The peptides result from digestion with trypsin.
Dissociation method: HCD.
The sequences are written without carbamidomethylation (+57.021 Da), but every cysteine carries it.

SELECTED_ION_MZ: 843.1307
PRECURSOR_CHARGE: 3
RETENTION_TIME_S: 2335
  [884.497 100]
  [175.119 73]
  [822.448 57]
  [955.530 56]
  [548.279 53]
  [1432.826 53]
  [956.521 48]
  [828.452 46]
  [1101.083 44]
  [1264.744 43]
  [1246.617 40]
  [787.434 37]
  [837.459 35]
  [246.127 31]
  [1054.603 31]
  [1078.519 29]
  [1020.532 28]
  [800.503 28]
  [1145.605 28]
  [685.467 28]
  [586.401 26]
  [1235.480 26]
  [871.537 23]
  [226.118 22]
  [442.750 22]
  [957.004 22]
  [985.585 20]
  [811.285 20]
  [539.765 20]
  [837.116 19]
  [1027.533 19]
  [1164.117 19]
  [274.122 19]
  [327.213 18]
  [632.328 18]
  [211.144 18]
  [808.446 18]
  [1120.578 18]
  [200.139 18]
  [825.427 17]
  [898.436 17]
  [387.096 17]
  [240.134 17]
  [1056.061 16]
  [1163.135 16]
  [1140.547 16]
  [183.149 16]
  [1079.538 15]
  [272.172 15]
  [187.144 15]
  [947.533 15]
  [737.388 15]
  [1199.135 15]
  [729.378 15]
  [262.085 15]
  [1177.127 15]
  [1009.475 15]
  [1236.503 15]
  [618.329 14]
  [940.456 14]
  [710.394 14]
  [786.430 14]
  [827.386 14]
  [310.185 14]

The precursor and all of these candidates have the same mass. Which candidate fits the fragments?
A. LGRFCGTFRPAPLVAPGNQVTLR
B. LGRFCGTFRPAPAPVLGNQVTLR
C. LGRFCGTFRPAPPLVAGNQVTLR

Option A, LGRFCGTFRPAPLVAPGNQVTLR. b and y ions that find a matching peak: 20 for A, 14 for B and 15 for C.

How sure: confident
What each peak is: 175.12 -> y1, 183.15 -> int. PL-CO, 211.14 -> int. PL, 226.12 -> int. APG, 310.19 -> b3-NH3, 327.21 -> b3, 442.75 -> y8^2, 539.77 -> b9-NH3^2, 548.28 -> b9^2, 632.33 -> b11^2, 737.39 -> b13^2, 786.43 -> y21^3, 787.43 -> y7, 822.45 -> b15^2, 837.12 -> p-H2O^3, 837.46 -> p-NH3^3, 884.50 -> y8, 947.53 -> y18^2, 955.53 -> y9, 956.52 -> b18^2, 1020.53 -> b19^2, 1027.53 -> y19^2, 1054.60 -> y10, 1078.52 -> b9-NH3, 1101.08 -> y20^2, 1120.58 -> b21^2, 1177.13 -> b22^2, 1199.14 -> y22-NH3^2, 1246.62 -> b11-NH3, 1264.74 -> y12, 1432.83 -> y14